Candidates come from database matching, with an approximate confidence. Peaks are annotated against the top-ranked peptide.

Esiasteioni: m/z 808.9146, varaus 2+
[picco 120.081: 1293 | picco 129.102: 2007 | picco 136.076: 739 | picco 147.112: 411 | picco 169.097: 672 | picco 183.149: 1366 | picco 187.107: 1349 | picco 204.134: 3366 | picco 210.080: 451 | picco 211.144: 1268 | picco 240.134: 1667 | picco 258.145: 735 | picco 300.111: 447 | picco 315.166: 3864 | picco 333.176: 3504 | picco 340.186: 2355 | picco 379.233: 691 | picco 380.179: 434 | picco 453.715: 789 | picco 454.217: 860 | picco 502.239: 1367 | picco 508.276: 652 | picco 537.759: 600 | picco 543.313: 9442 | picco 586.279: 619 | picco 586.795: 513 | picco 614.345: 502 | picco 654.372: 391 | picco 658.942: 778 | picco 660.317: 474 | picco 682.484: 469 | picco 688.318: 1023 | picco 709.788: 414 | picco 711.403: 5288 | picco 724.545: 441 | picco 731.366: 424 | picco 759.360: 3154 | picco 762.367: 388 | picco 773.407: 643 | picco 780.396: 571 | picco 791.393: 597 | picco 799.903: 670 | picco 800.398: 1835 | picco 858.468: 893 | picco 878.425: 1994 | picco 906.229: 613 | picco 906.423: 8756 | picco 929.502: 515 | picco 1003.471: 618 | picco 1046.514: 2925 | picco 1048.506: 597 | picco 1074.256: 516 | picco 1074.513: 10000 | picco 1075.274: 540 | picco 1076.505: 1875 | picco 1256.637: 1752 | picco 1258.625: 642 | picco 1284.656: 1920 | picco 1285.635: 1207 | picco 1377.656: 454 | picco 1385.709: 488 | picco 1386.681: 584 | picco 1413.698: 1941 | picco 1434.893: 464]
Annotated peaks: 204.134 (y1 +K(+57.02)), 333.176 (y2 +E), 543.313 (y4 +PI), 614.345 (y5 +A), 711.403 (y6 +P), 858.468 (y7 +F), 929.502 (y8 +A), 688.318 (b6), 759.360 (b7 +A), 380.179 (b7++), 906.423 (b8 +F), 453.715 (b8++), 1003.471 (b9 +P), 502.239 (b9++), 1074.513 (b10 +A), 537.759 (b10++), 586.279 (b11++ +P), 1284.656 (b12 +I), 1413.698 (b13 +E), 187.107 (y1-NH3), 315.166 (y2-H2O), 300.111 (b2-NH3), 878.425 (a8), 1046.514 (a10), 799.903 (parent-H2O++), 800.398 (parent-NH3++), 169.097 (int(PA)), 183.149 (int(PI-CO)), 211.144 (int(PI)), 340.186 (int(PIE)), 379.233 (int(PAPI)), 508.276 (int(PAPIE)), 120.081 (imm(F)), 454.217 (b8++ 13C)
Match: C(+57.02)RVNSAAFPAPIEK(+57.02), probability 60%; else C(+57.02)RVNSAAFPAPIE(+57.02)K, probability 15%
The doubt is over which residue is modified.

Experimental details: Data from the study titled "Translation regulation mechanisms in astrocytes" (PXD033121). Taxon: Mus musculus. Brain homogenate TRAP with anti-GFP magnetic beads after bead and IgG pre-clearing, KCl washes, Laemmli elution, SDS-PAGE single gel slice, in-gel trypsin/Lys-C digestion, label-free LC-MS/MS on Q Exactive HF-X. The peptides come from proteins digested with trypsin. Note that fragmentation was by HCD.